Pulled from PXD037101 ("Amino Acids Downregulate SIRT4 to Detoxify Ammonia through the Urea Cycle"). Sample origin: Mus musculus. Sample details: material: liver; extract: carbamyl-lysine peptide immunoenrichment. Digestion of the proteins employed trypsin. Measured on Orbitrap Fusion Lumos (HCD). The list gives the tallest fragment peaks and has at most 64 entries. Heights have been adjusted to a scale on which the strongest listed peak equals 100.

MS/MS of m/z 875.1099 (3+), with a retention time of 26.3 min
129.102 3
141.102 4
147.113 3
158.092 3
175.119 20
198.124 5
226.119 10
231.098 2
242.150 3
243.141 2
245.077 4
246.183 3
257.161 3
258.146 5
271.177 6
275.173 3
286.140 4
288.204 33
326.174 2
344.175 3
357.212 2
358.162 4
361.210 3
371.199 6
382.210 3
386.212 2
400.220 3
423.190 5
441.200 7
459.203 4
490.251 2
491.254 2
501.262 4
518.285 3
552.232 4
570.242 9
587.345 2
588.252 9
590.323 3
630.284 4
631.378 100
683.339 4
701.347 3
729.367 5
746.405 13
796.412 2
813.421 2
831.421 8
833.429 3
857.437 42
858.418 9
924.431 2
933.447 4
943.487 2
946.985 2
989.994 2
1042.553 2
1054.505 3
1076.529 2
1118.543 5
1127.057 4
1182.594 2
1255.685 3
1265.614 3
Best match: GK(+57.02)QTMQVDEHARPQTTLEQLQK
Confidence: 0.40
Annotation:
129.102,y1-18
147.113,y1
226.119,b2-17
243.141,b2
257.161,y2-18
258.146,y2-17
275.173,y2
371.199,b3
831.421,y14-17(2+)
924.431,b16-18(2+)
933.447,b16(2+)
943.487,y8-17
946.985,y16(2+)
989.994,b17(2+)
1054.505,b18(2+)
1076.529,y18(2+)
1118.543,b19(2+)
1127.057,y19(2+)
1182.594,y20-17(2+)